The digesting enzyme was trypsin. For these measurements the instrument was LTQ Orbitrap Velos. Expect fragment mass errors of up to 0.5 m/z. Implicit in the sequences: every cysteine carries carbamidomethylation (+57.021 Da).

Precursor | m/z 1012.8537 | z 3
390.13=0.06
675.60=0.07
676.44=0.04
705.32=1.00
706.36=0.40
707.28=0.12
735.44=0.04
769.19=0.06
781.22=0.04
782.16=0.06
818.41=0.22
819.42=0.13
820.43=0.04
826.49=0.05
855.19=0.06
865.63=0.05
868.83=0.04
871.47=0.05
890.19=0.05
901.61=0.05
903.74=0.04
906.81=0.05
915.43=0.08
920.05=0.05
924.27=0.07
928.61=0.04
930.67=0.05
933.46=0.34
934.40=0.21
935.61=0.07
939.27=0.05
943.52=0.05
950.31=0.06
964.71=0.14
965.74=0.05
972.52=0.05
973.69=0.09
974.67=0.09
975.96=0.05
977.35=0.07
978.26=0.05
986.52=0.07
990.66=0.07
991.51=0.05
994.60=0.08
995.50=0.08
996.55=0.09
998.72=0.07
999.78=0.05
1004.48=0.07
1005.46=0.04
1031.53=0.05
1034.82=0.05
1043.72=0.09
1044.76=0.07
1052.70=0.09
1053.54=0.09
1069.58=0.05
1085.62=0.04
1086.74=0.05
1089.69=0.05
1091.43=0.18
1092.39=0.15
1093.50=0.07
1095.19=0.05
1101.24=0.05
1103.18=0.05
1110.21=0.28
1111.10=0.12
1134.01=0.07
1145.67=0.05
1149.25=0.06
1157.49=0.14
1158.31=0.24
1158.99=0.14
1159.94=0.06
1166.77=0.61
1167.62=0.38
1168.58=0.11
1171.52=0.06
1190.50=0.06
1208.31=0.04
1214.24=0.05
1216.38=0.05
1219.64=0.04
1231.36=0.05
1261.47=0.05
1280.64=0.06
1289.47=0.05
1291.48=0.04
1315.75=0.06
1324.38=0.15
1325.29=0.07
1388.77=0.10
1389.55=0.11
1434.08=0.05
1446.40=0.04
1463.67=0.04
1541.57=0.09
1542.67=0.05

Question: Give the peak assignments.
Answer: 705.32 -> y(6), 818.41 -> y(7), 933.46 -> y(8), 1004.48 -> y(9), 1091.43 -> y(10), 1190.50 -> y(11), 1463.67 -> y(13), 1031.53 -> b(9), 973.69 -> b(17)(2+), 1052.70 -> b(19)(2+), 1110.21 -> b(20)(2+), 1166.77 -> b(21)(2+), 986.52 -> y(9)-H2O, 994.60 -> y(18)-H2O(2+), 1158.99 -> y(21)-H2O(2+), 964.71 -> b(17)-H2O(2+), 1043.72 -> b(19)-H2O(2+), 1157.49 -> b(21)-H2O(2+), 1324.38 -> y(24)(2+) or b(24)(2+), 706.36 -> y(6) M+1, 819.42 -> y(7) M+1, 934.40 -> y(8) M+1, 1005.46 -> y(9) M+1, 1092.39 -> y(10) M+1

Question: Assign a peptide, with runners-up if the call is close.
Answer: KFNQLATEVENTVVLCVSADLPFAQSR
Posterior probability: 99%
Alternatives: none found

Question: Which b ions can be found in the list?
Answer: b9, b17, b19, b20 and b21.

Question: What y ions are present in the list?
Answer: y6, y7, y8, y9, y10, y11 and y13.